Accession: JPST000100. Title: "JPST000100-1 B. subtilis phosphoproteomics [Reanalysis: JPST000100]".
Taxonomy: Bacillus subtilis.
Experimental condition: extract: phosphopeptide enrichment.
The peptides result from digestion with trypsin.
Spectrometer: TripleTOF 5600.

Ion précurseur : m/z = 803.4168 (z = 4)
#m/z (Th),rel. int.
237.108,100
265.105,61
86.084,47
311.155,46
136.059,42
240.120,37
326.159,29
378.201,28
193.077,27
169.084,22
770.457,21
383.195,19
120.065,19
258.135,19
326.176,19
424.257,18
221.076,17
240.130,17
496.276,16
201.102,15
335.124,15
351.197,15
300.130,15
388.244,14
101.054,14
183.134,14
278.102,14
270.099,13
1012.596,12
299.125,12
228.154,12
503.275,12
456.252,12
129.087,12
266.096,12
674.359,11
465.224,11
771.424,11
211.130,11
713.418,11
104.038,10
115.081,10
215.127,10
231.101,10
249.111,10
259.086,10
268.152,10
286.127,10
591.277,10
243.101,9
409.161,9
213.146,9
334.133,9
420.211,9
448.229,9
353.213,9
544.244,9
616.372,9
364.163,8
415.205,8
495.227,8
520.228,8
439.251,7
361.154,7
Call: TYIVSQFEDAGVGYNMPAAAILEGPLDIQK
Estimated confidence: 0.60
Next best: other, 0.40
Observed mass: 3209.638 Da
Matched peaks: 503.28 y4, 616.37 y5 +L, 713.42 y6 +P, 378.20 b3 +TYI, 674.36 b6-H2O